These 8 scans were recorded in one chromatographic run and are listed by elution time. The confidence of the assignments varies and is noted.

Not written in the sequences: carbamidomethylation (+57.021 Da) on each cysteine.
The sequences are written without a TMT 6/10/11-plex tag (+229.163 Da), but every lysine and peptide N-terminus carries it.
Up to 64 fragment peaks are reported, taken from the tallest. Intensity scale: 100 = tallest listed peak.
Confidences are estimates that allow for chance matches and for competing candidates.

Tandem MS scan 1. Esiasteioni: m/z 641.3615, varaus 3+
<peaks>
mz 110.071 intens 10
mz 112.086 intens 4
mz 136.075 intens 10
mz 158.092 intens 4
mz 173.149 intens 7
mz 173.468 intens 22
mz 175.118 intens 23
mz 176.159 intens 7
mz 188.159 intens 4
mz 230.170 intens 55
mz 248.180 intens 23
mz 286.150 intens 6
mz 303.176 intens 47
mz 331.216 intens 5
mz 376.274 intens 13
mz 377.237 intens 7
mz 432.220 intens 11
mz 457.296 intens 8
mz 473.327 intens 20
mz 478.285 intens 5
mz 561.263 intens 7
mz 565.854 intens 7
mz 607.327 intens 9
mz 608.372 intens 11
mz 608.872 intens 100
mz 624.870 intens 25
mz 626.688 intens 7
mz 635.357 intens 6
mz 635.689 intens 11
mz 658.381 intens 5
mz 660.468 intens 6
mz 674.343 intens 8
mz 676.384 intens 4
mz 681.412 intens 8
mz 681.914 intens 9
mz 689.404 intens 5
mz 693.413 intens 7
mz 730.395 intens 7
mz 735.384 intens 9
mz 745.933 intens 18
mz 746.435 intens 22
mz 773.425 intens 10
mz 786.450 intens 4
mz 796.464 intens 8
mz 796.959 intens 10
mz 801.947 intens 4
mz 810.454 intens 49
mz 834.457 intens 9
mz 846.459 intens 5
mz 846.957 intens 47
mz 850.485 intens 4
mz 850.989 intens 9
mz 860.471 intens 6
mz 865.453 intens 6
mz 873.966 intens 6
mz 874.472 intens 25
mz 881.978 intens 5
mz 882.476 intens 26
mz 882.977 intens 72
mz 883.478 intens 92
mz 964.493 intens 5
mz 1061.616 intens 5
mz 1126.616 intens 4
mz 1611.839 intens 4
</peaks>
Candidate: not identified
Neutral mass: 1921.063 Da

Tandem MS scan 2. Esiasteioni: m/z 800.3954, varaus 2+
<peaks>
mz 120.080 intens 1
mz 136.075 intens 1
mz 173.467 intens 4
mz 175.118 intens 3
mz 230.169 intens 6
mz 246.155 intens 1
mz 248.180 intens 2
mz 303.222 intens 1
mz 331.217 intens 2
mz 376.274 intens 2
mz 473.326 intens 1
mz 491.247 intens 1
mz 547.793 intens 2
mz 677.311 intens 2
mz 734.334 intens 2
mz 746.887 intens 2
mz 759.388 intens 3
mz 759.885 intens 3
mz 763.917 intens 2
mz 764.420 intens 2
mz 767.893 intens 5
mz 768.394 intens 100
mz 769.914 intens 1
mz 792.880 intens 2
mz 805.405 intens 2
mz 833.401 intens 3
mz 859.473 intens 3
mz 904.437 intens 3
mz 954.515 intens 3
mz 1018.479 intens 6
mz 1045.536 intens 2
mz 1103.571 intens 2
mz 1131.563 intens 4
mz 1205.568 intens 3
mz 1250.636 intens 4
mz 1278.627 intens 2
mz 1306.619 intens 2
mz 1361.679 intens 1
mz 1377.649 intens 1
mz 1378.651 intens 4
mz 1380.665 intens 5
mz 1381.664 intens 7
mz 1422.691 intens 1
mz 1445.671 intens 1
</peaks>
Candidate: TCGEGVANIFM(+15.99)R
Probability correct: 90%
Share of listed intensity explained: 72% | Cleavages seen: 10 of 11 | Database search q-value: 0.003 | Protein match: UDP-galactopyranose mutase-like protein (CTHT_0002740, G0RZF1) | Position in protein: 147-158 | Species: Chaetomium thermophilum | Neutral mass: 1598.776 Da
Identified fragments: 768.394 (parent-64^2+), 1018.479 (b8), 230.169 (whole tag), 1131.563 (b9), 1250.636 (a10), 833.401 (b6), 175.118 (y1), 1205.568 (y11-64), 904.437 (b7), 859.473 (y8-64), 734.334 (b5), 677.311 (b4), 331.217 (b1), 1045.536 (y10-64), 1103.571 (a9), 805.405 (a6), 1278.627 (b10), 303.222 (a1), 120.080 (Imm-F), 491.247 (b2)

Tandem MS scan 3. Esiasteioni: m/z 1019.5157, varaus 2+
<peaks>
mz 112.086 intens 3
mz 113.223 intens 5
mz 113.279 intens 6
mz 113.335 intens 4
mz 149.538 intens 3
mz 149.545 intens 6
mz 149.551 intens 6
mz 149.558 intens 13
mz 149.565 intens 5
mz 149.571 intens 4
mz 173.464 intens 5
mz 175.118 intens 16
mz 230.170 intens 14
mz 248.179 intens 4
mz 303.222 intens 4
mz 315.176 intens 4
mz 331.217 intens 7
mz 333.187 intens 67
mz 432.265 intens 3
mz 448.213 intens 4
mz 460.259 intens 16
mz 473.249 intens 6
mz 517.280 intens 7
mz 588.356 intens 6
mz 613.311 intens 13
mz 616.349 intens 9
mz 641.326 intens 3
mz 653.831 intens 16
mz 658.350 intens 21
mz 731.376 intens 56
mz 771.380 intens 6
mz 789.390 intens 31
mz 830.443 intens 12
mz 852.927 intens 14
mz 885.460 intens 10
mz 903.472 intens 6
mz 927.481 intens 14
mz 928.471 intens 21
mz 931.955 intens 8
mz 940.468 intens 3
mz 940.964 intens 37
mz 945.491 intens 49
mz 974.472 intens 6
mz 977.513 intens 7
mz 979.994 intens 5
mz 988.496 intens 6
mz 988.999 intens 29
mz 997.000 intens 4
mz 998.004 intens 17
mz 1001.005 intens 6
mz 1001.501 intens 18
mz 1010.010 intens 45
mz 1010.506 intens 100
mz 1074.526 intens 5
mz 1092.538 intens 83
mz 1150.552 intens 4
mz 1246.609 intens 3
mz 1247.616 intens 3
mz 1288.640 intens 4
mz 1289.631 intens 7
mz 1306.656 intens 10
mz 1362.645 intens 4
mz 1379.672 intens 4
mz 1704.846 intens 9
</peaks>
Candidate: TEGVDVFDMRPLDASR selected as M+1
Probability correct: 99%
Share of listed intensity explained: 75% | Cleavages seen: 12 of 15 | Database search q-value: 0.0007 | Protein match: Cytochrome c oxidase subunit 4, mitochondrial (CTHT_0072400, G0SFW7) | Position in protein: 80-95 | Species: Chaetomium thermophilum | Neutral mass: 2037.017 Da (M+1 peak)
Identified fragments: 1010.506 (parent-17^2+), 1092.538 (b8), 333.187 (y3), 731.376 (b5), 945.491 (y8), 1010.010 (parent-18^2+), 789.390 (y14^2+), 658.350 (y6), 928.471 (y8-17), 460.259 (b2), 653.831 (y11^2+), 175.118 (y1), 230.170 (whole tag), 852.927 (b13^2+), 927.481 (y8-18), 830.443 (b6), 1306.656 (y11), 616.349 (b4), 1704.846 (b13), 931.955 (b15^2+), 517.280 (b3), 331.217 (b1), 1289.631 (y11-17), 977.513 (b7), 473.249 (y8^2+), 588.356 (a4), 1074.526 (b8-18), 448.213 (y4), 1288.640 (y11-18), 315.176 (y3-18), 303.222 (a1), 1379.672 (b10), 1362.645 (b10-17), 432.265 (a2), 112.086 (Imm-R-17), 641.326 (y6-17)

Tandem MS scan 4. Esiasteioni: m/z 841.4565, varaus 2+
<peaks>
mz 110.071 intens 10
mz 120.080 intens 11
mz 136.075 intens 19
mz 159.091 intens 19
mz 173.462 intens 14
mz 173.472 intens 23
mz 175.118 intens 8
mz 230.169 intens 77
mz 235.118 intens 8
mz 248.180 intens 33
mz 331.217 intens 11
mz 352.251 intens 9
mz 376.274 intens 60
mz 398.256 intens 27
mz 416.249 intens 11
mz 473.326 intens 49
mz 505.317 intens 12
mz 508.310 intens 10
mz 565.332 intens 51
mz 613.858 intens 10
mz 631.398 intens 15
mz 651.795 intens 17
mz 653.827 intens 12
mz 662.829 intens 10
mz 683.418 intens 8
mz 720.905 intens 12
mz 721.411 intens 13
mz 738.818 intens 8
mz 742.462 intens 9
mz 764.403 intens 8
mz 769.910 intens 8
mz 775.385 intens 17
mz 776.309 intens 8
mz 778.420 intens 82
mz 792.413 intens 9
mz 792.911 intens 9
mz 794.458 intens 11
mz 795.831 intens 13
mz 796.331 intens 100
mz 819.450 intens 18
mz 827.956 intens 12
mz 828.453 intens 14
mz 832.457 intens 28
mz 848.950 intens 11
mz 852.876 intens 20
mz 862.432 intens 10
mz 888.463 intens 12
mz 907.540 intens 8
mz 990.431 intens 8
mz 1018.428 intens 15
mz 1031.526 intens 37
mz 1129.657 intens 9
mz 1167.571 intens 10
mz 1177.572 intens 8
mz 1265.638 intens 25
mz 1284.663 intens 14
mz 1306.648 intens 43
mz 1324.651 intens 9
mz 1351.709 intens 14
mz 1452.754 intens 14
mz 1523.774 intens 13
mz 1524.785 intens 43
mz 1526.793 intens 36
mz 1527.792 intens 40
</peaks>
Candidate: unassigned
Neutral mass: 1680.898 Da

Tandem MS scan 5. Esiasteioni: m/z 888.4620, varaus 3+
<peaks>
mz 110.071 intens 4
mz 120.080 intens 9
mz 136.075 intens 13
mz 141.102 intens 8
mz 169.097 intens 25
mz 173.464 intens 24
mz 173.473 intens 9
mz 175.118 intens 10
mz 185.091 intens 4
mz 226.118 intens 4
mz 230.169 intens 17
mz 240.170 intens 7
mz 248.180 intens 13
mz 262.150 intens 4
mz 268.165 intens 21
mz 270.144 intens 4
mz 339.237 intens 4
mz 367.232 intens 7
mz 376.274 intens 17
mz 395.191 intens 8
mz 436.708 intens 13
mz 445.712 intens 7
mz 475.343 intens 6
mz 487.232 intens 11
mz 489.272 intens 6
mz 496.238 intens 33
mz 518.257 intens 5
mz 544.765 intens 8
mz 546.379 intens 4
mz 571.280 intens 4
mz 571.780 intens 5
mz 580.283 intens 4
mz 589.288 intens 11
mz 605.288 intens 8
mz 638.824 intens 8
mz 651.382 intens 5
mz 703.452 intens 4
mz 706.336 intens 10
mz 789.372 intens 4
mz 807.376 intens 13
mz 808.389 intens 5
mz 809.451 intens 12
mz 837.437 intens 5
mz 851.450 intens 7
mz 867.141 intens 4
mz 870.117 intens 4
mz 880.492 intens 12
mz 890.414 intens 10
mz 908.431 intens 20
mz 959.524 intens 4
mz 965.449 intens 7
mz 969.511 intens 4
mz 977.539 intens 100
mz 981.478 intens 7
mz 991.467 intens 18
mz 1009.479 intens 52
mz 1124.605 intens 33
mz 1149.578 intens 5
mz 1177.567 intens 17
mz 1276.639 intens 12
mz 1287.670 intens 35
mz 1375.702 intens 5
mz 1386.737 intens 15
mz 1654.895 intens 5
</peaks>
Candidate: GCASTTTTPAVVYFPAGTYLISR selected as M+1
Probability correct: 99%
Share of listed intensity explained: 68% | Cleavages seen: 16 of 22 | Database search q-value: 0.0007 | Protein match: Exo-beta-1,3-glucanase-like protein (CTHT_0043120, G0SAQ5) | Position in protein: 9-31 | Species: Chaetomium thermophilum | Neutral mass: 2662.364 Da (M+1 peak)
Identified fragments: 977.539 (y9), 1009.479 (b8), 1287.670 (y11), 1124.605 (y10), 169.097 (internal PA), 268.165 (internal PAV), 908.431 (b7), 991.467 (b8-18), 230.169 (whole tag), 1177.567 (b10), 1386.737 (y12), 807.376 (b6), 136.075 (Imm-Y), 809.451 (y7), 1276.639 (b11), 880.492 (y8), 890.414 (b7-18), 706.336 (b5), 175.118 (y1), 120.080 (Imm-F), 141.102 (internal PA-28), 605.288 (b4), 981.478 (a8), 367.232 (internal PAVV), 489.272 (y9^2+), 1149.578 (a10), 1375.702 (b12), 651.382 (y5), 518.257 (b3), 959.524 (y9-18), 226.118 (internal PAG), 262.150 (y2), 789.372 (b6-18), 270.144 (internal TPA)

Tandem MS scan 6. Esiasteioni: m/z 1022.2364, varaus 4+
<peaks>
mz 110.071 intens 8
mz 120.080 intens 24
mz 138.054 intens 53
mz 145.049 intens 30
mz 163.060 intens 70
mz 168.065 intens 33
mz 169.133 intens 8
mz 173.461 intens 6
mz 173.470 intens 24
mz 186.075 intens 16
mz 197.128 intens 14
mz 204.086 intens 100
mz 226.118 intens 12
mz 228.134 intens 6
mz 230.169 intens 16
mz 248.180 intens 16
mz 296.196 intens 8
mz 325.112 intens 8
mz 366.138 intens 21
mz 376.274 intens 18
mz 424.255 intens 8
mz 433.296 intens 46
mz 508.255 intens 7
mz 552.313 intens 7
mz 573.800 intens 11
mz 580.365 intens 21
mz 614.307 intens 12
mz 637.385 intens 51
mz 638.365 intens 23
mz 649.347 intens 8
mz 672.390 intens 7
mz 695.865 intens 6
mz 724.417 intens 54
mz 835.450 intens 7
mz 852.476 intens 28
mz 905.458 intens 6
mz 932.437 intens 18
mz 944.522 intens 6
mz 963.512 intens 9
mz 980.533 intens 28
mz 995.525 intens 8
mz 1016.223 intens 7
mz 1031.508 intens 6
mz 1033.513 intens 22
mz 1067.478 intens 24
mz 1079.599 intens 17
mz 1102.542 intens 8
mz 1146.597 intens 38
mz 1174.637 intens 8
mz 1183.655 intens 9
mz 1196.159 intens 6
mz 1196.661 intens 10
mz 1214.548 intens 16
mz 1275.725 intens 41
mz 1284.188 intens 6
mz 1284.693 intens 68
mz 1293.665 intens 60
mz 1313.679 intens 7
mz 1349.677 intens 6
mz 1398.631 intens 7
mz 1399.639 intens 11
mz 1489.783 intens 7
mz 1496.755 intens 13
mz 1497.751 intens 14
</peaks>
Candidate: GSFQSTDDFPSPPSWPQ(+0.98)PQPSSPSPLAVGNFPNMPR selected as M+2
Probability correct: 35%
Could also be: GSFQSTDDFPSPPSWPQPQ(+0.98)PSSPSPLAVGNFPNMPR selected as M+2 (30%); GSFQSTDDFPSPPSWPQPQPSSPSPLAVGNFPNMPR selected as M+3 (25%)
The extra dalton could be deamidation or an isotope peak.
Protein match: Uncharacterized protein (CTHT_0055590, G0SC19) | Position in protein: 273-308 | Species: Chaetomium thermophilum | Neutral mass: 4084.916 Da (M+2 peak)
Identified fragments (top candidate): 120.080 (Imm-F), 1067.478 (b8), 932.437 (y8), 1214.548 (b9), 230.169 (whole tag), 1497.751 (y14 M+1), 1496.755 (y14), 614.307 (y5), 1399.639 (b11 M+1), 649.347 (b4), 1102.542 (y10), 1398.631 (b11), 1031.508 (y9)

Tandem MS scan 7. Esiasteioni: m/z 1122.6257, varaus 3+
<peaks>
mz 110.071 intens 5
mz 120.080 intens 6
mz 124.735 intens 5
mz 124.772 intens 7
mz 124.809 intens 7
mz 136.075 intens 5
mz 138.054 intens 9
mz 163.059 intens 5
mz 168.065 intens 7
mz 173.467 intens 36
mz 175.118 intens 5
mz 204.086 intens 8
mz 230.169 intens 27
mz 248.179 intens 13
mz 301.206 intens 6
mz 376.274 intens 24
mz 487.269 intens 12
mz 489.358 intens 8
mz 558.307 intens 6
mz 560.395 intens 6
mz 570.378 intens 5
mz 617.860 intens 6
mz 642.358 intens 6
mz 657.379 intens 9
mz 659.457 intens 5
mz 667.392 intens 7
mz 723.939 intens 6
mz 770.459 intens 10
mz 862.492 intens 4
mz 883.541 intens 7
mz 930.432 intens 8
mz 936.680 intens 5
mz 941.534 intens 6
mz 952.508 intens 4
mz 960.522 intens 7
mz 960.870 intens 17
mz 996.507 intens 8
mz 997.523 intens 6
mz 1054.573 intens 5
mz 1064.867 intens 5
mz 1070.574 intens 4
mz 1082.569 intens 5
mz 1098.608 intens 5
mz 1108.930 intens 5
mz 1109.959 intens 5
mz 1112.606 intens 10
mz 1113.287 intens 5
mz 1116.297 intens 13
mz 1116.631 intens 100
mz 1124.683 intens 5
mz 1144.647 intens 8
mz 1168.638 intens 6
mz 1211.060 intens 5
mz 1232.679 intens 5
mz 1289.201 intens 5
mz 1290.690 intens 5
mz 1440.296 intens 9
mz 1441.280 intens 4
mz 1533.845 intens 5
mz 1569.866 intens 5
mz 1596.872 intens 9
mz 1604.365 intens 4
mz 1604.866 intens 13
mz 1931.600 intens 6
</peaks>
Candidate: AADAVLLGAIGGPEWGPSSPVRPEQGLLK, carrying a sodium ion in place of a proton (+21.982 Da) at an undetermined site
Probability correct: 40%
Neutral mass: 3364.855 Da
Identified fragments: 230.169 (whole tag), 376.274 (y1), 487.269 (b3), 770.459 (b6), 657.379 (b5), 1440.296 (y26^2+), 489.358 (y2), 883.541 (b7), 558.307 (b4), 301.206 (b1), 659.457 (y4), 1124.683 (b10)

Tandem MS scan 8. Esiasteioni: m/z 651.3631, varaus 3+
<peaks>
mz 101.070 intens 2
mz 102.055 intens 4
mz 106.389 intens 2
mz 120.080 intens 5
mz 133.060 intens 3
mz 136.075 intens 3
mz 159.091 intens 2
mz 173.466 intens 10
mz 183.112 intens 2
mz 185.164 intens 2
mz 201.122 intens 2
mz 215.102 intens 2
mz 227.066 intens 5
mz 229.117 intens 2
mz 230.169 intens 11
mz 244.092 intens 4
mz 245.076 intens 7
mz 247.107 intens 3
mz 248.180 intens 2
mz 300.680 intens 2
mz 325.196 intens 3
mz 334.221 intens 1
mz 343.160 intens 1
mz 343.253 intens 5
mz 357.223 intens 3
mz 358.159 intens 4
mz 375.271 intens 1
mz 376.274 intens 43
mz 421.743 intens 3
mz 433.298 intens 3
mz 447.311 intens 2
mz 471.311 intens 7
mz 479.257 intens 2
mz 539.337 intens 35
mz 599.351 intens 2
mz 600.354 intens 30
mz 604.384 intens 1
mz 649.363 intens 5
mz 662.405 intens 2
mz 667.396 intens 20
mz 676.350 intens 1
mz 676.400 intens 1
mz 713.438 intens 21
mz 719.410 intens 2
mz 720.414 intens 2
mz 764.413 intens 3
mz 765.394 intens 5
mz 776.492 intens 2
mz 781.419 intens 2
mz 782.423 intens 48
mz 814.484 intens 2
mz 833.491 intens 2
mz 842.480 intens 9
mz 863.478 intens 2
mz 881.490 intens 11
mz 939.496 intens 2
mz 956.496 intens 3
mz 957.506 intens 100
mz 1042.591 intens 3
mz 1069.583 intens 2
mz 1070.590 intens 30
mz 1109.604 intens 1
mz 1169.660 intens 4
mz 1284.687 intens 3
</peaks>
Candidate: IQELEDLVDQYK selected as M+1
Probability correct: 99%
Share of listed intensity explained: 85% | Cleavages seen: 11 of 11 | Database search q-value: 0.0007 | Protein match: Spindle assembly checkpoint component MAD1 (CTHT_0036630, G0S7K4) | Position in protein: 437-448 | Species: Chaetomium thermophilum | Neutral mass: 1951.067 Da (M+1 peak)
Identified fragments: 957.506 (b6), 782.423 (y4), 376.274 (y1), 539.337 (y2), 600.354 (b3), 1070.590 (b7), 713.438 (b4), 667.396 (y3), 881.490 (y5), 230.169 (whole tag), 842.480 (b5), 471.311 (b2), 245.076 (internal ED), 765.394 (y4-17), 343.253 (b1), 227.066 (internal ED-18), 244.092 (internal DQ), 1169.660 (b8), 358.159 (internal LED), 102.055 (Imm-E), 136.075 (Imm-Y), 1284.687 (b9), 1042.591 (a7), 764.413 (y4-18), 201.122 (internal DL-28), 229.117 (internal DL), 101.070 (Imm-Q), 939.496 (b6-18), 215.102 (internal VD), 814.484 (a5), 863.478 (y5-18), 1109.604 (y7), 343.160 (internal VDQ)

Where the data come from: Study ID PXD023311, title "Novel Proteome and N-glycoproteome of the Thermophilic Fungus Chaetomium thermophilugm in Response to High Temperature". The sample was sourced from Thermochaetoides thermophila. Cleavage enzyme: trypsin. Fragmentation was carried out by HCD, with Q Exactive Plus as the instrument.